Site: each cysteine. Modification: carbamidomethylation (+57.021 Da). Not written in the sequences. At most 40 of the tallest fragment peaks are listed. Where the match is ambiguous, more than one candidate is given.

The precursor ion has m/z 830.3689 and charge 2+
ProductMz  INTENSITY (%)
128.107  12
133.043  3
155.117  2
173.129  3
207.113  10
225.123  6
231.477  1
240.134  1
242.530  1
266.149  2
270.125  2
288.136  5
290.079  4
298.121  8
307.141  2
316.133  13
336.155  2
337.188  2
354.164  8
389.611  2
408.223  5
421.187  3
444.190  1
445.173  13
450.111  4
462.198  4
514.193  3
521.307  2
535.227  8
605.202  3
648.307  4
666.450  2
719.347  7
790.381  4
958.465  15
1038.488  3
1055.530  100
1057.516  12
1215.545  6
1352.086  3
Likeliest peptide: [+42.0106]-LCECPPAAAINNCK (prob. 90%)
PTMs: acetylation on the N-terminus | Elemental formula: C67H110N20O23S3 | Error: +1.1 ppm | Explained intensity: 78% | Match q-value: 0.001 | Measured neutral mass: 1658.723 Da | Residues the ladder does not order: L1-C2, P6-A7, C13-K14
Peak assignments:
* 128.11 = a1+
* 133.04 = immonium C(cam)
* 240.13 = internal PAA
* 266.15 = internal PPA
* 288.14 = a2+
* 290.08 = internal CE
* 298.12 = b2-H2O+
* 307.14 = y2+
* 316.13 = b2+
* 408.22 = internal PPAAA
* 421.19 = y3+
* 445.17 = b3+
* 450.11 = internal CEC
* 521.31 = internal PPAAAI
* 535.23 = y4+
* 605.20 = b4+
* 648.31 = y5+
* 719.35 = y6+
* 790.38 = y7+
* 958.47 = y9+
* 1038.49 = y10-NH3+
* 1055.53 = y10+
* 1215.55 = y11+

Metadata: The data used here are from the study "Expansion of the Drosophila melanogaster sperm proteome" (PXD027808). In terms of species, the sample is from Drosophila melanogaster. Sample details: strain: w1118; material: sperm from seminal vesicles; time: 7 days old; medium: cornmeal medium. The digestion used trypsin. For these measurements the instrument was Q Exactive.